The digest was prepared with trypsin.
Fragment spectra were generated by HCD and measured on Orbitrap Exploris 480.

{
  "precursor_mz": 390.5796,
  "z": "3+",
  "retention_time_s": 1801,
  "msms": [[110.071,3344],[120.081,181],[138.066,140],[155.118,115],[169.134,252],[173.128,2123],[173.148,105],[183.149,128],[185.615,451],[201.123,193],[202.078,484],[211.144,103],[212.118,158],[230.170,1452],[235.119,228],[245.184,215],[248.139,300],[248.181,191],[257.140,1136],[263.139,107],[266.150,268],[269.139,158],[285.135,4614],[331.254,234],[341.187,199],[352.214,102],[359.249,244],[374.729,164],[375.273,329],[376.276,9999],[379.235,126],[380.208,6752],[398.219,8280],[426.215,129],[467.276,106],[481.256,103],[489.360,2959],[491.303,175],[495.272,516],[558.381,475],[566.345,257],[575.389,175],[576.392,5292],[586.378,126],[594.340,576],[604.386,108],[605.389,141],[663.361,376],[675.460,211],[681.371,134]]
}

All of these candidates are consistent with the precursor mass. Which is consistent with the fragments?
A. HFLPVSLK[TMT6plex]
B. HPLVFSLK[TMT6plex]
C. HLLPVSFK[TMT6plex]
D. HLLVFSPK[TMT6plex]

Result: A, HFLPVSLK[TMT6plex].

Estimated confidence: 99%
Explained peaks: 110.071 = immonium H | 120.081 = immonium F | 173.128 = internal-SL-CO | 183.149 = internal-LP-CO | 201.123 = internal-SL | 211.144 = internal-LP | 230.170 = whole tag | 245.184 = y2++ | 248.139 = b4++ | 257.140 = a2 | 285.135 = b2 | 341.187 = b6++ | 359.249 = y1-NH3 | 376.276 = y1 | 380.208 = b3-H2O | 398.219 = b3 | 467.276 = a4 | 489.360 = y2 | 495.272 = b4 | 558.381 = y3-H2O | 566.345 = a5 | 576.392 = y3 | 594.340 = b5 | 663.361 = b6-H2O | 675.460 = y4 | 681.371 = b6